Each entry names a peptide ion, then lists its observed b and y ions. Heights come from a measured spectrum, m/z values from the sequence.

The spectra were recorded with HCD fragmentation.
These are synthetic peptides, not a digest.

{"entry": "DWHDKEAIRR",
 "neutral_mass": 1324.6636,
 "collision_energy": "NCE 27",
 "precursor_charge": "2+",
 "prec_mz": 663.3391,
 "MZ": [175.119,386.743,439.172,444.257,512.786,515.341,554.199,605.826,772.479,811.337,887.506,1151.559],
 "intensity": [16,4,4,2,10,4,22,100,21,2,3,5],
 "ion": ["y1","y6^2","b3","y7^2","y8^2","y4","b4","y9^2","y6","b6","y7","b9"]}

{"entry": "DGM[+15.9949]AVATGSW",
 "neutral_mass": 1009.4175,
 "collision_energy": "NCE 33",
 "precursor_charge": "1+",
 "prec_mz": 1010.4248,
 "MZ": [173.056,205.097,292.129,320.091,349.151,391.128,450.198,490.197,521.235,561.234,620.304,662.281,719.303,806.335],
 "intensity": [1,14,13,82,6,100,7,28,7,11,2,4,1,1],
 "ion": ["b2","y1","y2","b3","y3","b4","y4","b5","y5","b6","y6","b7","b8","b9"]}

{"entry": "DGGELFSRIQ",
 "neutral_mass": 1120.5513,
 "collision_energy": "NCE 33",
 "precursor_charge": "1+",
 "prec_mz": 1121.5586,
 "MZ": [147.076,230.077,260.160,359.120,416.262,472.204,503.294,619.272,650.362,706.304,763.446,862.405,949.510,975.489,1006.532],
 "intensity": [6,3,6,19,3,15,5,7,3,3,19,31,2,10,100],
 "ion": ["y1","b3","y2","b4","y3","b5","y4","b6","y5","b7","y6","b8","y8","b9","y9"]}

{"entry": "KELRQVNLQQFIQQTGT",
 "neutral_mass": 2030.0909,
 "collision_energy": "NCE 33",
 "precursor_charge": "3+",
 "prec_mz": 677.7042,
 "MZ": [120.066,177.087,278.135,328.198,377.732,406.193,434.754,491.296,527.330,534.252,555.325,619.354,655.389,692.888,749.430,754.457,813.460,868.500,877.489,928.013,981.584,1109.643,1237.701,1384.770],
 "intensity": [36,32,13,1,5,6,21,23,4,2,40,100,4,88,39,9,21,14,8,2,13,13,4,2],
 "ion": ["y1","y2","y3","b5^2","b6^2","y4","b7^2","b8^2","b4","y5","b9^2","b10^2","b5","b11^2","b12^2","b6","b13^2","b7","b14^2","b15^2","b8","b9","b10","b11"]}

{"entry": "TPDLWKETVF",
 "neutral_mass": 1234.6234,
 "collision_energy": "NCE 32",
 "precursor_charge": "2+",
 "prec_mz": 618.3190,
 "MZ": [166.086,199.108,265.155,314.135,371.200,427.219,435.721,486.245,535.779,567.795,613.298,623.340,741.393,809.419,870.436,922.503,971.483,1037.530,1070.552],
 "intensity": [100,27,21,51,3,34,14,21,9,34,24,25,9,29,33,11,32,12,12],
 "ion": ["y1","b2","y2","b3","b6^2","b4","b7^2","b8^2","b9^2","y9^2","b5","y5","b6","y6","b7","y7","b8","y8","b9"]}

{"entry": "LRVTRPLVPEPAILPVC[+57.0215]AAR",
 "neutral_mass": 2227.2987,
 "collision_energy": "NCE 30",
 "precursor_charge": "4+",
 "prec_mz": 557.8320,
 "MZ": [175.119,246.156,317.193,337.176,344.894,387.908,393.718,420.259,443.938,468.311,477.224,576.292,581.359,629.885,665.404,673.345,721.946,723.462,778.488,786.429,899.513,970.550],
 "intensity": [2,1,2,32,1,1,6,1,1,2,14,8,27,2,79,90,100,4,25,7,2,1],
 "ion": ["y1","y2","y3","y6^2","b9^3","b10^3","y7^2","b11^3","b12^3","b8^2","y4","y5","b10^2","b11^2","b12^2","y6","b13^2","b6","b14^2","y7","y8","y9"]}

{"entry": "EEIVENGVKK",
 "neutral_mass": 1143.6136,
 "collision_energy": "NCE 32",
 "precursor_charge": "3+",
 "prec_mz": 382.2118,
 "MZ": [147.113,259.092,273.174,275.208,337.695,374.276,387.229,431.298,443.771,545.341,674.383,773.452],
 "intensity": [41,15,10,51,12,6,47,41,8,66,100,36],
 "ion": ["y1","b2","y5^2","y2","y6^2","y3","y7^2","y4","y8^2","y5","y6","y7"]}

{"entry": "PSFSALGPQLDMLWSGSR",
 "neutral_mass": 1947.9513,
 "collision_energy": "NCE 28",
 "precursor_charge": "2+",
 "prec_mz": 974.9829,
 "MZ": [175.119,185.092,262.151,319.172,332.160,406.204,419.193,490.230,592.284,603.314,645.319,660.335,673.830,705.368,730.372,757.388,765.890,809.406,836.408,882.941,885.446,926.457,951.435,998.531,1064.519,1113.557,1192.578,1244.598,1289.631,1346.652,1357.682,1459.736,1530.773,1543.761,1617.805],
 "intensity": [3,7,1,6,9,17,11,32,19,43,6,17,3,7,4,1,2,2,15,4,4,1,17,5,10,5,3,2,62,100,4,25,6,2,4],
 "ion": ["y1","b2","y2","y3","b3","y4","b4","b5","y5","b6","y11^2","b7","y12^2","y6","y13^2","b8","y14^2","y15^2","y7","y16^2","b9","y17^2","y8","b10","y9","b11","y10","b12","y11","y12","b13","y13","y14","b14","y15"]}

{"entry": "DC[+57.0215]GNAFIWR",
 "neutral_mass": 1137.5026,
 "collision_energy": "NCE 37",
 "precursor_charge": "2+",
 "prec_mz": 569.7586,
 "MZ": [175.119,276.065,361.198,474.282,621.351,692.388,806.431,863.452],
 "intensity": [75,18,42,30,53,35,9,100],
 "ion": ["y1","b2","y2","y3","y4","y5","y6","y7"]}